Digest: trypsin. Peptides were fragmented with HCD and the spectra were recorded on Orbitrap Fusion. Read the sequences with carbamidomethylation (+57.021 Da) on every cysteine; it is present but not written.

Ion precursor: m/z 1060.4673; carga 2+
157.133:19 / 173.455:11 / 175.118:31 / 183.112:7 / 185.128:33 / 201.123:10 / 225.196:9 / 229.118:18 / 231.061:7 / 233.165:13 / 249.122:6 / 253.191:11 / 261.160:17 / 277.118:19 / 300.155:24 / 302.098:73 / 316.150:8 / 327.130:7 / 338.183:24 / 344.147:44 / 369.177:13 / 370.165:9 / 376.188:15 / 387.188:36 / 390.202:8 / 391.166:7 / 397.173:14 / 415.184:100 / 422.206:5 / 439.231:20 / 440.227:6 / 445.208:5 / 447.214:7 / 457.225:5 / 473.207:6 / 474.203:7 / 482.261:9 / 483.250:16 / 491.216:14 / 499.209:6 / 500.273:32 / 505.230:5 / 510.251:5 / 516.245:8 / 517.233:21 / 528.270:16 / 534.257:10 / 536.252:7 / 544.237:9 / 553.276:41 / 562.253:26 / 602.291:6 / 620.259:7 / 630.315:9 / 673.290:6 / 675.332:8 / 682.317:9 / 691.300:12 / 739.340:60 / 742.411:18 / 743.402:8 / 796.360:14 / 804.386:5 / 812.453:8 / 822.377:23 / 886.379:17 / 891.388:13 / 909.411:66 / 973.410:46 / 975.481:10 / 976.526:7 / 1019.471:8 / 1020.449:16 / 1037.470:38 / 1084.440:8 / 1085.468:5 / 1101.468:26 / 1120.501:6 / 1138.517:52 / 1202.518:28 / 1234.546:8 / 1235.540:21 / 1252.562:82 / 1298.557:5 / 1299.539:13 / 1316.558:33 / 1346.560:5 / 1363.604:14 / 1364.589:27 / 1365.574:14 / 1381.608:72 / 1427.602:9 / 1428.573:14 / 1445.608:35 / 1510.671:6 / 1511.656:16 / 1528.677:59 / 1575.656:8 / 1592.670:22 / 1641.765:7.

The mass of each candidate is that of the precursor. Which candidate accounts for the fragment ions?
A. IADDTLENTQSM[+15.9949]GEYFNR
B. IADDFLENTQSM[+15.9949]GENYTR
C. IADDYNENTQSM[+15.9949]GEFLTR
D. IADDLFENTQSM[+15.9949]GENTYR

Which one? D, IADDLFENTQSM[+15.9949]GENTYR.

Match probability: 99%
Fragment annotation:
* 157.133 = a2+
* 175.118 = y1+
* 185.128 = b2+
* 201.123 = int(DL-CO)
* 229.118 = int(DL)
* 231.061 = int(DD)
* 233.165 = int(LF-CO)
* 249.122 = int(FE-CO)
* 261.160 = int(LF)
* 277.118 = int(FE)
* 300.155 = b3+
* 302.098 = int(ADD)
* 338.183 = y2+
* 344.147 = int(DDL)
* 376.188 = int(DLF)
* 387.188 = a4+
* 390.202 = int(LFE)
* 391.166 = int(FEN)
* 397.173 = b4-H2O+
* 415.184 = b4+
* 422.206 = y3-NH3+
* 439.231 = y3+
* 491.216 = int(DDLF)
* 500.273 = a5+
* 505.230 = int(DLFE)
* 510.251 = b5-H2O+
* 528.270 = b5+
* 536.252 = y4-NH3+
* 553.276 = y4+
* 675.332 = b6+
* 682.317 = y5+
* 739.340 = y6+
* 804.386 = b7+
* 822.377 = y7-CH4SO+
* 886.379 = y7+
* 909.411 = y8-CH4SO+
* 973.410 = y8+
* 1019.471 = b9+
* 1037.470 = y9-CH4SO+
* 1084.440 = y9-NH3+
* 1101.468 = y9+
* 1138.517 = y10-CH4SO+
* 1202.518 = y10+
* 1234.546 = b11+
* 1252.562 = y11-CH4SO+
* 1298.557 = y11-H2O+
* 1299.539 = y11-NH3+
* 1316.558 = y11+
* 1363.604 = b12-H2O+
* 1364.589 = b12-NH3+
* 1381.608 = b12+
* 1427.602 = y12-H2O+
* 1428.573 = y12-NH3+
* 1445.608 = y12+
* 1528.677 = y13-CH4SO+
* 1575.656 = y13-NH3+
* 1592.670 = y13+
* 1641.765 = y14-CH4SO+